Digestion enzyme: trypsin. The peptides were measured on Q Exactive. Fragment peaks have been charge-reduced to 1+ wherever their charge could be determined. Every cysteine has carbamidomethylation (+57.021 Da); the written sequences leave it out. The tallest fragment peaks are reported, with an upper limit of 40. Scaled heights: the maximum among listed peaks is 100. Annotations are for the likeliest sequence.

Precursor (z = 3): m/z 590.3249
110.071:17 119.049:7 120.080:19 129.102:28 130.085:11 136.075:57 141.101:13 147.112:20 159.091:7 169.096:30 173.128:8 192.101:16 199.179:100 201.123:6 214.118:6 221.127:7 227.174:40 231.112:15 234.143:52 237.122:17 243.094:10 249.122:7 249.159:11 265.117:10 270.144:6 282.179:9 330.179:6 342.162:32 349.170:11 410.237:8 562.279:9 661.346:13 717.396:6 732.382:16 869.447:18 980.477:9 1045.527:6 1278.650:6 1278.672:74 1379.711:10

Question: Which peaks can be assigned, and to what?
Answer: 147.112 (y1 +K), 234.143 (y2 +S), 349.170 (y3 +D), 562.279 (y5 +NV), 661.346 (y6 +V), 732.382 (y7 +A), 869.447 (y8 +H), 1278.672 (y12), 1379.711 (y13 +T), 227.174 (b2 +IL), 129.102 (y1-H2O), 130.085 (y1-NH3), 980.477 (y9-NH3), 199.179 (a2), 141.101 (int PA-CO), 169.096 (int PA), 214.118 (int VN), 237.122 (int YT-CO), 265.117 (int YT), 270.144 (int TPA), 282.179 (int PAI), 410.237 (int PAIQ), 110.071 (immonium H), 136.075 (immonium Y)

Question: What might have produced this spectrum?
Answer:
  ILYTPAIQHAVNVDSK (99%)

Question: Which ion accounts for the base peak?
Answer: Ion: a2. m/z: 199.179. Corresponds to the first 2 residues (IL), charge 1+, minus CO.